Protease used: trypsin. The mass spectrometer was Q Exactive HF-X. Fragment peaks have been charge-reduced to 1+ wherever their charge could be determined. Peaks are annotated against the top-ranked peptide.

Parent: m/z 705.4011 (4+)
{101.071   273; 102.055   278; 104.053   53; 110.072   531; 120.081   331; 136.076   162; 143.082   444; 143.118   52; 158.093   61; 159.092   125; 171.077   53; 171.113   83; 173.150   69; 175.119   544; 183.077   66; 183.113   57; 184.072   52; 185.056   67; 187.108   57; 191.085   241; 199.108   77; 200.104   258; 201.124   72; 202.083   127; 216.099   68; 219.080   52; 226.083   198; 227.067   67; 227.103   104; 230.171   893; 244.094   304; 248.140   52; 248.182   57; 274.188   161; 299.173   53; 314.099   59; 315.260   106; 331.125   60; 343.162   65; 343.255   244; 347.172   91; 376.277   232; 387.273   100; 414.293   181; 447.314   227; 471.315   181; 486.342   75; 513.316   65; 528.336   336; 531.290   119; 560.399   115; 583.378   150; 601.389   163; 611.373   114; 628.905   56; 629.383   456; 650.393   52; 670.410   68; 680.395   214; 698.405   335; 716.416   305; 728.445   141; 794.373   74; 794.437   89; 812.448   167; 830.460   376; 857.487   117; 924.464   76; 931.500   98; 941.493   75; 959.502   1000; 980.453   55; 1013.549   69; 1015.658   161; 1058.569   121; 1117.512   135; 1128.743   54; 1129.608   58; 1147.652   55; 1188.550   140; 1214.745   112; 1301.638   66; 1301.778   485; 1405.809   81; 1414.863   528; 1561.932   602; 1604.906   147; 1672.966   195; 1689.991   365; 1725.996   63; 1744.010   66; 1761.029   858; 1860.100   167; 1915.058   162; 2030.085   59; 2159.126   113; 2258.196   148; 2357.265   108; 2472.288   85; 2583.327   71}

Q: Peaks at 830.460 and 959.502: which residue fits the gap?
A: The observed gap, 129.042, agrees with the residue mass of glutamate (E), 129.043.

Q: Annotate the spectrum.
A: y1 = 175.119; y2 = 274.188; y3 = 387.273; y4 = 486.342; y6 = 728.445; y7 = 857.487; y8 = 1214.745; y9 = 1301.778; y10 = 1414.863; y11 = 1561.932; y12 = 1689.991; y13 = 1761.029; y14 = 1860.100; b1 = 343.255; b2 = 414.293; b3 = 471.315; b4 = 528.336; b5 = 629.383; b6 = 716.416; b7 = 830.460; b8 = 959.502; b9 = 1058.569; b10 = 1129.608; y1-NH3 = 158.093; y12-NH3 = 1672.966; y13-NH3 = 1744.010; b5-H2O = 611.373; b6-H2O = 698.405; b7-H2O = 812.448; b8-H2O = 941.493; a1 = 315.260; a5 = 601.389; int(VA-CO) = 143.118; int(VA) = 171.113; int(LS-H2O) = 183.113; int(SN-H2O) = 184.072; int(AQ) = 200.104; int(LS) = 201.124; int(SN) = 202.083; int(GGT) = 216.099; int(NE-H2O) = 226.083; int(NE) = 244.094; int(VAQ) = 299.173; int(SNE) = 331.125; int(NEV) = 343.162; int(AQF) = 347.172; Q immonium = 101.071; E immonium = 102.055; F immonium = 120.081; cleaved tag = 230.171

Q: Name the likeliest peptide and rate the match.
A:
1. [TMT6plex]-IAGGTSNEVAQFLSK[TMT6plex]ENQVIVR - very strong, 99%

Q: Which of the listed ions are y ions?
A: y1, y2, y3, y4, y6, y7, y8, y9, y10, y11, y12, y13 and y14.

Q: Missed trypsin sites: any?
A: Missed after K15; count 1.

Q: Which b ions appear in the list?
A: b1, b2, b3, b4, b5, b6, b7, b8, b9 and b10.

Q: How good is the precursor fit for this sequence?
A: The calculated m/z equals 705.4011; accordingly, the error equals -0.1 ppm.